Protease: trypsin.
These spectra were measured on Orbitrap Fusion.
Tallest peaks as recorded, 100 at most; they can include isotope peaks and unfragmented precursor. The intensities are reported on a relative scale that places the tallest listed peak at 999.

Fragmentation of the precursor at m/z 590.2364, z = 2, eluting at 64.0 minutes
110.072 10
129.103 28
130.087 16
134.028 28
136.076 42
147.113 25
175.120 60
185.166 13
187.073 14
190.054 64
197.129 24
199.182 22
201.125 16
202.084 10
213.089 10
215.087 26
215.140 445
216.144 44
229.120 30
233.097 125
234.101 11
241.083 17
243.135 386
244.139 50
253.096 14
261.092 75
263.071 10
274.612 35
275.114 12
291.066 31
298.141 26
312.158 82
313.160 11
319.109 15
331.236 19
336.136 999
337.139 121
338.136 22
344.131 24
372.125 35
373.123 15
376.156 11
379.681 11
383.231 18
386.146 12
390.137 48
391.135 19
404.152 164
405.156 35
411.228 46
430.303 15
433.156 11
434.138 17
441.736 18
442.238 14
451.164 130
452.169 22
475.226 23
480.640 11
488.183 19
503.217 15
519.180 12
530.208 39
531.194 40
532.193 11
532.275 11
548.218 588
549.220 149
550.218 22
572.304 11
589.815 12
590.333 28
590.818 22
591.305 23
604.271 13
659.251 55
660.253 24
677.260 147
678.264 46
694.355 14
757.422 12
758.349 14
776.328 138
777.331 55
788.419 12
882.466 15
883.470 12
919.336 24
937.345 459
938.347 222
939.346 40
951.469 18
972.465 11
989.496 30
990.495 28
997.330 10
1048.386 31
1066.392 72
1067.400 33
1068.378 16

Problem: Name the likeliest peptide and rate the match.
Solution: LEC(cm)VEPN(deam)C(cm)R
ID confidence: 99%

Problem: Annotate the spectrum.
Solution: 175.12 is y1; 201.13 is internal-VE-CO; 213.09 is internal-PN(deam); 215.14 is a2; 216.14 is a2 iso1; 229.12 is internal-VE; 233.10 is internal-C(cm)V-CO; 234.10 is internal-C(cm)V-CO iso1; 243.14 is b2; 244.14 is b2 iso1; 261.09 is internal-C(cm)V; 263.07 is internal-EC(cm)-CO; 274.61 is y4++; 275.11 is y4++ iso1; 291.07 is internal-EC(cm); 319.11 is y2-NH3; 336.14 is y2; 337.14 is y2 iso1; 372.13 is internal-EC(cm)V-H2O; 376.16 is a3; 390.14 is internal-EC(cm)V; 404.15 is b3; 405.16 is b3 iso1; 433.16 is y3-H2O; 434.14 is y3-NH3; 451.16 is y3; 452.17 is y3 iso1; 475.23 is a4; 503.22 is b4; 519.18 is internal-EC(cm)VE; 530.21 is y4-H2O; 531.19 is y4-NH3; 532.19 is y4-NH3 iso1; 548.22 is y4; 549.22 is y4 iso1; 659.25 is y5-H2O; 660.25 is y5-H2O iso1; 677.26 is y5; 678.26 is y5 iso1; 776.33 is y6; 777.33 is y6 iso1; 919.34 is y7-H2O; 937.35 is y7; 938.35 is y7 iso1; 939.35 is y7 iso2; 1048.39 is y8-H2O; 1066.39 is y8; 1067.40 is y8 iso1

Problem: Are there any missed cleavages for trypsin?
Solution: None present.

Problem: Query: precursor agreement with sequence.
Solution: With a calculated m/z of 590.2365, the error comes to -0.1 ppm.

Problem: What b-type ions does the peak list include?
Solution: b2, b3 and b4.